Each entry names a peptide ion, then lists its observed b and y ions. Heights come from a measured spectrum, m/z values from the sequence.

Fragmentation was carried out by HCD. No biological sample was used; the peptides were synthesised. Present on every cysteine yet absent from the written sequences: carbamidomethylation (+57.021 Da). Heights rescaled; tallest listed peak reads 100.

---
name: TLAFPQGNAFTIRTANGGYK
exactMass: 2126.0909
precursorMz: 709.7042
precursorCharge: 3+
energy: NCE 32
ions:
  - {peak_mz: 147.1128, I: 5, ann: "y1"}
  - {peak_mz: 215.1390, I: 49, ann: "b2"}
  - {peak_mz: 286.1761, I: 44, ann: "b3"}
  - {peak_mz: 310.1761, I: 3, ann: "y2"}
  - {peak_mz: 367.1976, I: 1, ann: "y3"}
  - {peak_mz: 424.2191, I: 3, ann: "y4"}
  - {peak_mz: 433.2445, I: 2, ann: "b4"}
  - {peak_mz: 538.2620, I: 2, ann: "y5"}
  - {peak_mz: 609.2991, I: 2, ann: "y6"}
  - {peak_mz: 614.3276, I: 1, ann: "y11(2+)"}
  - {peak_mz: 706.8677, I: 2, ann: "y13(2+)"}
  - {peak_mz: 709.3830, I: 12, ann: "b13(2+)"}
  - {peak_mz: 735.3784, I: 20, ann: "y14(2+)"}
  - {peak_mz: 799.4077, I: 15, ann: "y15(2+)"}
  - {peak_mz: 847.9341, I: 100, ann: "y16(2+)"}
  - {peak_mz: 866.4479, I: 4, ann: "y8"}
  - {peak_mz: 921.4683, I: 13, ann: "y17(2+)"}
  - {peak_mz: 956.9869, I: 8, ann: "y18(2+)"}
  - {peak_mz: 1080.5796, I: 4, ann: "y10"}
  - {peak_mz: 1227.6481, I: 5, ann: "y11"}
  - {peak_mz: 1298.6852, I: 3, ann: "y12"}
  - {peak_mz: 1412.7281, I: 2, ann: "y13"}
  - {peak_mz: 1469.7495, I: 6, ann: "y14"}
  - {peak_mz: 1597.8081, I: 1, ann: "y15"}

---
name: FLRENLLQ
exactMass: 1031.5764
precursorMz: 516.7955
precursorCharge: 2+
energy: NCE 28
ions:
  - {peak_mz: 147.0764, I: 100, ann: "y1"}
  - {peak_mz: 260.1605, I: 18, ann: "y2"}
  - {peak_mz: 261.1598, I: 3, ann: "b2"}
  - {peak_mz: 330.6768, I: 3, ann: "b5(2+)"}
  - {peak_mz: 387.2189, I: 4, ann: "b6(2+)"}
  - {peak_mz: 417.2609, I: 4, ann: "b3"}
  - {peak_mz: 443.7609, I: 1, ann: "b7(2+)"}
  - {peak_mz: 546.3035, I: 2, ann: "b4"}
  - {peak_mz: 616.3301, I: 1, ann: "y5"}
  - {peak_mz: 660.3464, I: 21, ann: "b5"}
  - {peak_mz: 772.4312, I: 8, ann: "y6"}
  - {peak_mz: 773.4304, I: 86, ann: "b6"}
  - {peak_mz: 885.5153, I: 1, ann: "y7"}
  - {peak_mz: 886.5145, I: 65, ann: "b7"}

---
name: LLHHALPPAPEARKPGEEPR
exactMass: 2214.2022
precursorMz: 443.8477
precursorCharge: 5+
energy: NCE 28
ions:
  - {peak_mz: 175.1190, I: 1, ann: "y1"}
  - {peak_mz: 227.1754, I: 2, ann: "b2"}
  - {peak_mz: 251.1503, I: 3, ann: "b4(2+)"}
  - {peak_mz: 272.1717, I: 19, ann: "y2"}
  - {peak_mz: 286.6688, I: 8, ann: "b5(2+)"}
  - {peak_mz: 342.6692, I: 1, ann: "y6(2+)"}
  - {peak_mz: 343.2108, I: 16, ann: "b6(2+)"}
  - {peak_mz: 347.1930, I: 13, ann: "y9(3+)"}
  - {peak_mz: 364.2343, I: 4, ann: "b3"}
  - {peak_mz: 391.7372, I: 7, ann: "b7(2+)"}
  - {peak_mz: 401.2143, I: 2, ann: "y3"}
  - {peak_mz: 406.7167, I: 1, ann: "y7(2+)"}
  - {peak_mz: 422.5581, I: 34, ann: "y11(3+)"}
  - {peak_mz: 440.2636, I: 1, ann: "b8(2+)"}
  - {peak_mz: 446.2371, I: 4, ann: "y12(3+)"}
  - {peak_mz: 475.7822, I: 1, ann: "b9(2+)"}
  - {peak_mz: 478.5880, I: 27, ann: "y13(3+)"}
  - {peak_mz: 484.7672, I: 1, ann: "y8(2+)"}
  - {peak_mz: 501.2932, I: 5, ann: "b4"}
  - {peak_mz: 510.9390, I: 100, ann: "y14(3+)"}
  - {peak_mz: 520.2858, I: 10, ann: "y9(2+)"}
  - {peak_mz: 530.2569, I: 1, ann: "y4"}
  - {peak_mz: 572.3303, I: 26, ann: "b5"}
  - {peak_mz: 584.8071, I: 5, ann: "y10(2+)"}
  - {peak_mz: 617.9990, I: 1, ann: "y17(3+)"}
  - {peak_mz: 633.3335, I: 52, ann: "y11(2+)"}
  - {peak_mz: 668.8521, I: 11, ann: "y12(2+)"}
  - {peak_mz: 684.3311, I: 1, ann: "y6"}
  - {peak_mz: 685.4144, I: 11, ann: "b6"}
  - {peak_mz: 717.3784, I: 22, ann: "y13(2+)"}
  - {peak_mz: 765.9048, I: 2, ann: "y14(2+)"}
  - {peak_mz: 812.4261, I: 1, ann: "y7"}
  - {peak_mz: 950.5571, I: 1, ann: "b9"}

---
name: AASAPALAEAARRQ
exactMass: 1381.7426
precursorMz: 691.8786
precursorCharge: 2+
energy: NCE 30
ions:
  - {peak_mz: 143.0815, I: 20, ann: "b2"}
  - {peak_mz: 147.0764, I: 42, ann: "y1"}
  - {peak_mz: 230.1135, I: 39, ann: "b3"}
  - {peak_mz: 301.1506, I: 18, ann: "b4"}
  - {peak_mz: 303.1775, I: 19, ann: "y2"}
  - {peak_mz: 459.2786, I: 11, ann: "y3"}
  - {peak_mz: 541.8069, I: 100, ann: "y10(2+)"}
  - {peak_mz: 577.3254, I: 35, ann: "y11(2+)"}
  - {peak_mz: 601.3528, I: 35, ann: "y5"}
  - {peak_mz: 618.8440, I: 35, ann: "b13(2+)"}
  - {peak_mz: 620.8415, I: 39, ann: "y12(2+)"}
  - {peak_mz: 656.3600, I: 18, ann: "y13(2+)"}
  - {peak_mz: 801.4326, I: 17, ann: "y7"}
  - {peak_mz: 1082.6066, I: 46, ann: "y10"}

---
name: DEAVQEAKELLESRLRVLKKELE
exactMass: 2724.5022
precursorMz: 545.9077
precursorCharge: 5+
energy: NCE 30
ions:
  - {peak_mz: 148.0604, I: 65, ann: "y1"}
  - {peak_mz: 245.0768, I: 100, ann: "b2"}
  - {peak_mz: 261.1445, I: 18, ann: "y2"}
  - {peak_mz: 316.1139, I: 16, ann: "b3"}
  - {peak_mz: 457.6208, I: 33, ann: "y11(3+)"}
  - {peak_mz: 518.2820, I: 9, ann: "y4"}
  - {peak_mz: 576.0244, I: 7, ann: "y14(3+)"}
  - {peak_mz: 619.0386, I: 14, ann: "y15(3+)"}
  - {peak_mz: 661.7369, I: 7, ann: "y16(3+)"}
  - {peak_mz: 685.4159, I: 26, ann: "y17(3+)"}
  - {peak_mz: 728.4301, I: 39, ann: "y18(3+)"}
  - {peak_mz: 771.1163, I: 63, ann: "y19(3+)"}

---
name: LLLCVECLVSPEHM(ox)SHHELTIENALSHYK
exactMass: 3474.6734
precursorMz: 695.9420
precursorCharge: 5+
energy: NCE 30
ions:
  - {peak_mz: 147.1128, I: 14, ann: "y1"}
  - {peak_mz: 227.1754, I: 100, ann: "b2"}
  - {peak_mz: 240.1343, I: 6, ann: "y6(3+)"}
  - {peak_mz: 310.1761, I: 14, ann: "y2"}
  - {peak_mz: 324.1792, I: 5, ann: "y5(2+)"}
  - {peak_mz: 340.2595, I: 12, ann: "b3"}
  - {peak_mz: 359.6978, I: 3, ann: "y6(2+)"}
  - {peak_mz: 416.7192, I: 6, ann: "y7(2+)"}
  - {peak_mz: 447.2350, I: 13, ann: "y3"}
  - {peak_mz: 481.2405, I: 8, ann: "y8(2+)"}
  - {peak_mz: 500.2901, I: 10, ann: "b4"}
  - {peak_mz: 534.2671, I: 35, ann: "y4"}
  - {peak_mz: 537.7825, I: 4, ann: "y9(2+)"}
  - {peak_mz: 599.3585, I: 9, ann: "b5"}
  - {peak_mz: 647.3511, I: 34, ann: "y5"}
  - {peak_mz: 688.3303, I: 12, ann: "y17(3+)"}
  - {peak_mz: 709.3698, I: 6, ann: "y12(2+)"}
  - {peak_mz: 718.3882, I: 18, ann: "y6"}
  - {peak_mz: 728.4011, I: 13, ann: "b6"}
  - {peak_mz: 763.6954, I: 35, ann: "y19(3+)"}
  - {peak_mz: 777.8992, I: 12, ann: "y13(2+)"}
  - {peak_mz: 792.7061, I: 50, ann: "y20(3+)"}
  - {peak_mz: 825.7289, I: 15, ann: "y21(3+)"}
  - {peak_mz: 832.4312, I: 31, ann: "y7"}
  - {peak_mz: 846.4286, I: 6, ann: "y14(2+)"}
  - {peak_mz: 863.4236, I: 9, ann: "y22(3+)"}
  - {peak_mz: 888.4318, I: 16, ann: "b7"}
  - {peak_mz: 889.9446, I: 6, ann: "y15(2+)"}
  - {peak_mz: 916.7672, I: 13, ann: "y23(3+)"}
  - {peak_mz: 959.7813, I: 19, ann: "y24(3+)"}
  - {peak_mz: 961.4521, I: 25, ann: "b16(2+)"}
  - {peak_mz: 961.4738, I: 25, ann: "y8"}
  - {peak_mz: 963.4623, I: 12, ann: "y16(2+)"}
  - {peak_mz: 992.8041, I: 22, ann: "y25(3+)"}
  - {peak_mz: 1001.5158, I: 9, ann: "b8"}
  - {peak_mz: 1031.9918, I: 7, ann: "y17(2+)"}
  - {peak_mz: 1046.1477, I: 10, ann: "y26(3+)"}
  - {peak_mz: 1074.5579, I: 11, ann: "y9"}
  - {peak_mz: 1145.0394, I: 15, ann: "y19(2+)"}
  - {peak_mz: 1175.6055, I: 11, ann: "y10"}
  - {peak_mz: 1188.5555, I: 16, ann: "y20(2+)"}
  - {peak_mz: 1288.6896, I: 8, ann: "y11"}
  - {peak_mz: 1417.7322, I: 4, ann: "y12"}

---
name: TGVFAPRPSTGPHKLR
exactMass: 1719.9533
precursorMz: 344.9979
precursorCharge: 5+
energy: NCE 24
ions:
  - {peak_mz: 159.0764, I: 3, ann: "b2"}
  - {peak_mz: 175.1190, I: 1, ann: "y1"}
  - {peak_mz: 208.6526, I: 1, ann: "y3(2+)"}
  - {peak_mz: 258.1448, I: 13, ann: "b3"}
  - {peak_mz: 277.1821, I: 1, ann: "y4(2+)"}
  - {peak_mz: 288.2030, I: 2, ann: "y2"}
  - {peak_mz: 325.7085, I: 3, ann: "y5(2+)"}
  - {peak_mz: 331.5261, I: 1, ann: "y9(3+)"}
  - {peak_mz: 354.2192, I: 3, ann: "y6(2+)"}
  - {peak_mz: 365.2057, I: 1, ann: "b7(2+)"}
  - {peak_mz: 383.5598, I: 2, ann: "y10(3+)"}
  - {peak_mz: 404.7430, I: 1, ann: "y7(2+)"}
  - {peak_mz: 405.2133, I: 6, ann: "b4"}
  - {peak_mz: 415.9107, I: 100, ann: "y11(3+)"}
  - {peak_mz: 416.2980, I: 4, ann: "y3"}
  - {peak_mz: 439.5897, I: 6, ann: "y12(3+)"}
  - {peak_mz: 448.2591, I: 1, ann: "y8(2+)"}
  - {peak_mz: 476.2504, I: 1, ann: "b5"}
  - {peak_mz: 488.6125, I: 3, ann: "y13(3+)"}
  - {peak_mz: 496.7854, I: 3, ann: "y9(2+)"}
  - {peak_mz: 553.3569, I: 2, ann: "y4"}
  - {peak_mz: 574.8360, I: 1, ann: "y10(2+)"}
  - {peak_mz: 623.3624, I: 1, ann: "y11(2+)"}
  - {peak_mz: 650.4097, I: 1, ann: "y5"}
  - {peak_mz: 658.8809, I: 1, ann: "y12(2+)"}
  - {peak_mz: 707.4311, I: 1, ann: "y6"}
  - {peak_mz: 808.4788, I: 1, ann: "y7"}
  - {peak_mz: 895.5108, I: 1, ann: "y8"}

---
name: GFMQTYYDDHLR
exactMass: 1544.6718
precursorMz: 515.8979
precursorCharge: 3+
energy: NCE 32
ions:
  - {peak_mz: 175.1190, I: 97, ann: "y1"}
  - {peak_mz: 205.0972, I: 30, ann: "b2"}
  - {peak_mz: 288.2030, I: 64, ann: "y2"}
  - {peak_mz: 409.6932, I: 31, ann: "y6(2+)"}
  - {peak_mz: 425.2619, I: 50, ann: "y3"}
  - {peak_mz: 540.2889, I: 35, ann: "y4"}
  - {peak_mz: 541.7487, I: 8, ann: "y8(2+)"}
  - {peak_mz: 655.3158, I: 60, ann: "y5"}
  - {peak_mz: 818.3792, I: 100, ann: "y6"}
  - {peak_mz: 981.4424, I: 60, ann: "y7"}
  - {peak_mz: 1082.4901, I: 58, ann: "y8"}

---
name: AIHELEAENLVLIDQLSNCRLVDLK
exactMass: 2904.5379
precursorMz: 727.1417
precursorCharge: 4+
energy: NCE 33
ions:
  - {peak_mz: 147.1128, I: 31, ann: "y1"}
  - {peak_mz: 185.1284, I: 5, ann: "b2"}
  - {peak_mz: 226.1186, I: 5, ann: "b4(2+)"}
  - {peak_mz: 260.1969, I: 74, ann: "y2"}
  - {peak_mz: 322.1874, I: 7, ann: "b3"}
  - {peak_mz: 347.1819, I: 2, ann: "b6(2+)"}
  - {peak_mz: 375.2238, I: 16, ann: "y3"}
  - {peak_mz: 447.2218, I: 9, ann: "b8(2+)"}
  - {peak_mz: 451.2299, I: 14, ann: "b4"}
  - {peak_mz: 504.2433, I: 30, ann: "b9(2+)"}
  - {peak_mz: 552.7952, I: 11, ann: "y9(2+)"}
  - {peak_mz: 560.7853, I: 27, ann: "b10(2+)"}
  - {peak_mz: 564.3140, I: 18, ann: "b5"}
  - {peak_mz: 609.3372, I: 8, ann: "y10(2+)"}
  - {peak_mz: 610.3195, I: 9, ann: "b11(2+)"}
  - {peak_mz: 673.3665, I: 30, ann: "y11(2+)"}
  - {peak_mz: 693.3566, I: 38, ann: "b6"}
  - {peak_mz: 730.8799, I: 59, ann: "y12(2+)"}
  - {peak_mz: 764.3937, I: 37, ann: "b7"}
  - {peak_mz: 787.4219, I: 65, ann: "y13(2+)"}
  - {peak_mz: 843.9640, I: 100, ann: "y14(2+)"}
  - {peak_mz: 893.4982, I: 64, ann: "y15(2+)"}
  - {peak_mz: 903.5081, I: 5, ann: "y7"}
  - {peak_mz: 950.0402, I: 5, ann: "y16(2+)"}
  - {peak_mz: 1007.4792, I: 55, ann: "b9"}
  - {peak_mz: 1104.5830, I: 18, ann: "y9"}
  - {peak_mz: 1120.5634, I: 26, ann: "b10"}
  - {peak_mz: 1217.6671, I: 7, ann: "y10"}
  - {peak_mz: 1219.6317, I: 10, ann: "b11"}
  - {peak_mz: 1460.7526, I: 5, ann: "y12"}

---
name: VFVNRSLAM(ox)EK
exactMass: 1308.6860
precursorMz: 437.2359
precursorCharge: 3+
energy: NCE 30
ions:
  - {peak_mz: 147.1128, I: 21, ann: "y1"}
  - {peak_mz: 247.1441, I: 13, ann: "b2"}
  - {peak_mz: 276.1554, I: 11, ann: "y2"}
  - {peak_mz: 423.1908, I: 5, ann: "y3"}
  - {peak_mz: 482.7477, I: 18, ann: "y8(2+)"}
  - {peak_mz: 494.2279, I: 5, ann: "y4"}
  - {peak_mz: 532.2819, I: 100, ann: "y9(2+)"}
  - {peak_mz: 605.8161, I: 91, ann: "y10(2+)"}
  - {peak_mz: 694.3440, I: 4, ann: "y6"}

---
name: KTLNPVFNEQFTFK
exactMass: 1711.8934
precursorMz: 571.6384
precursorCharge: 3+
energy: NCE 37
ions:
  - {peak_mz: 147.1128, I: 18, ann: "y1"}
  - {peak_mz: 229.1421, I: 4, ann: "b4(2+)"}
  - {peak_mz: 230.1499, I: 2, ann: "b2"}
  - {peak_mz: 277.6685, I: 7, ann: "b5(2+)"}
  - {peak_mz: 294.1812, I: 28, ann: "y2"}
  - {peak_mz: 327.2027, I: 2, ann: "b6(2+)"}
  - {peak_mz: 343.2340, I: 5, ann: "b3"}
  - {peak_mz: 395.2289, I: 43, ann: "y3"}
  - {peak_mz: 457.2769, I: 100, ann: "b4"}
  - {peak_mz: 522.2797, I: 2, ann: "b9(2+)"}
  - {peak_mz: 542.2973, I: 25, ann: "y4"}
  - {peak_mz: 554.3297, I: 39, ann: "b5"}
  - {peak_mz: 653.3981, I: 22, ann: "b6"}
  - {peak_mz: 670.3559, I: 11, ann: "y5"}
  - {peak_mz: 710.3670, I: 2, ann: "b12(2+)"}
  - {peak_mz: 799.3985, I: 9, ann: "y6"}
  - {peak_mz: 913.4414, I: 14, ann: "y7"}
  - {peak_mz: 1060.5098, I: 21, ann: "y8"}

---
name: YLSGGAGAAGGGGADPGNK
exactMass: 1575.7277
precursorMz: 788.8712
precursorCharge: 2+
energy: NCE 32
ions:
  - {peak_mz: 147.1128, I: 3, ann: "y1"}
  - {peak_mz: 261.1557, I: 4, ann: "y2"}
  - {peak_mz: 277.1547, I: 12, ann: "b2"}
  - {peak_mz: 318.1772, I: 4, ann: "y3"}
  - {peak_mz: 364.1867, I: 4, ann: "b3"}
  - {peak_mz: 415.2299, I: 100, ann: "y4"}
  - {peak_mz: 478.2296, I: 2, ann: "b5"}
  - {peak_mz: 530.2569, I: 5, ann: "y5"}
  - {peak_mz: 549.2667, I: 2, ann: "b6"}
  - {peak_mz: 550.2599, I: 1, ann: "y14(2+)"}
  - {peak_mz: 601.2940, I: 1, ann: "y6"}
  - {peak_mz: 606.2882, I: 1, ann: "b7"}
  - {peak_mz: 607.2814, I: 1, ann: "y16(2+)"}
  - {peak_mz: 650.7974, I: 2, ann: "y17(2+)"}
  - {peak_mz: 658.3155, I: 3, ann: "y7"}
  - {peak_mz: 677.3253, I: 4, ann: "b8"}
  - {peak_mz: 715.3369, I: 4, ann: "y8"}
  - {peak_mz: 748.3624, I: 2, ann: "b9"}
  - {peak_mz: 772.3584, I: 8, ann: "y9"}
  - {peak_mz: 829.3799, I: 23, ann: "y10"}
  - {peak_mz: 900.4170, I: 19, ann: "y11"}
  - {peak_mz: 971.4541, I: 6, ann: "y12"}
  - {peak_mz: 1028.4756, I: 14, ann: "y13"}
  - {peak_mz: 1099.5127, I: 4, ann: "y14"}
  - {peak_mz: 1156.5342, I: 4, ann: "y15"}
  - {peak_mz: 1162.5123, I: 1, ann: "b15"}
  - {peak_mz: 1213.5557, I: 5, ann: "y16"}
  - {peak_mz: 1300.5876, I: 9, ann: "y17"}

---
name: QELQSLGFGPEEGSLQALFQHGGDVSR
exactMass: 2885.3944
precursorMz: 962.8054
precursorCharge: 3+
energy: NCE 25
ions:
  - {peak_mz: 175.1190, I: 12, ann: "y1"}
  - {peak_mz: 258.1085, I: 22, ann: "b2"}
  - {peak_mz: 361.2194, I: 8, ann: "y3"}
  - {peak_mz: 371.1925, I: 26, ann: "b3"}
  - {peak_mz: 499.2511, I: 11, ann: "b4"}
  - {peak_mz: 558.2833, I: 4, ann: "y10(2+)"}
  - {peak_mz: 586.2831, I: 8, ann: "b5"}
  - {peak_mz: 590.2892, I: 8, ann: "y6"}
  - {peak_mz: 699.3672, I: 8, ann: "b6"}
  - {peak_mz: 727.3482, I: 7, ann: "y7"}
  - {peak_mz: 756.3887, I: 7, ann: "b7"}
  - {peak_mz: 786.3999, I: 8, ann: "y15(2+)"}
  - {peak_mz: 903.4570, I: 9, ann: "b8"}
  - {peak_mz: 963.9689, I: 76, ann: "y18(2+)"}
  - {peak_mz: 992.4796, I: 63, ann: "y19(2+)"}
  - {peak_mz: 1002.4752, I: 7, ann: "y9"}
  - {peak_mz: 1066.0138, I: 27, ann: "y20(2+)"}
  - {peak_mz: 1094.5245, I: 100, ann: "y21(2+)"}
  - {peak_mz: 1151.0665, I: 22, ann: "y22(2+)"}
  - {peak_mz: 1186.5739, I: 12, ann: "b11"}
  - {peak_mz: 1186.5963, I: 12, ann: "y11"}
  - {peak_mz: 1194.5825, I: 35, ann: "y23(2+)"}
  - {peak_mz: 1258.6118, I: 20, ann: "y24(2+)"}
  - {peak_mz: 1315.1539, I: 15, ann: "y25(2+)"}